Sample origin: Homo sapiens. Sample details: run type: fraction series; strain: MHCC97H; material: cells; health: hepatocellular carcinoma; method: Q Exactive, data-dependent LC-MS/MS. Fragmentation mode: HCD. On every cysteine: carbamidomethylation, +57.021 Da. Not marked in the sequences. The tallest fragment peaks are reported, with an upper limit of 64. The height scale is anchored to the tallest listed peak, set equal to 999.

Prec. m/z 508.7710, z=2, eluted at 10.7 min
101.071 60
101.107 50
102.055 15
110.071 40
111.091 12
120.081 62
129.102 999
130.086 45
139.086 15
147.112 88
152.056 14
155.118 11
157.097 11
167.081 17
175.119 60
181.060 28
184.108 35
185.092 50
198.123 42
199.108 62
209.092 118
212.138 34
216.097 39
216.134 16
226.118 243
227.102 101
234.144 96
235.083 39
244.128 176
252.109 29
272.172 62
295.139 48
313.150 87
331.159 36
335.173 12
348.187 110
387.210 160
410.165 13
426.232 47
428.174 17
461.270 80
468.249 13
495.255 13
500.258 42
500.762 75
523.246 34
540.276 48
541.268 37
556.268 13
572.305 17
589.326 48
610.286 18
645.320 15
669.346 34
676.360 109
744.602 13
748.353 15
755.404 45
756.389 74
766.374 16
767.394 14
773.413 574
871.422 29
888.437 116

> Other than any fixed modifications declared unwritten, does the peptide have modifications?
Nope.

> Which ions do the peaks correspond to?
147.112 [y1 +K] | 234.144 [y2 +S] | 348.187 [y3 +N] | 461.270 [y4 +L] | 589.326 [y5 +Q] | 676.360 [y6 +S] | 773.413 [y7 +P] | 387.210 [y7++] | 888.437 [y8 +D] | 244.128 [b2 +KD] | 556.268 [b5 +PSQ] | 129.102 [y1-H2O] | 130.086 [y1-NH3] | 331.159 [y3-NH3] | 572.305 [y5-NH3] | 755.404 [y7-H2O] | 756.389 [y7-NH3] | 226.118 [b2-H2O] | 227.102 [b2-NH3] | 766.374 [b7-NH3] | 101.107 [a1] | 216.134 [a2] | 500.258 [parent-NH3++] | 157.097 [internal PS-CO] | 167.081 [internal PS-H2O] | 185.092 [internal PS] | 216.097 [internal SQ] | 295.139 [internal PSQ-H2O] | 313.150 [internal PSQ] | 426.232 [internal PSQL] | 428.174 [internal DPSQ] | 540.276 [internal PSQLN] | 101.071 [Imm-Q]

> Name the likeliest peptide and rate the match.
KDPSQLNSK 99%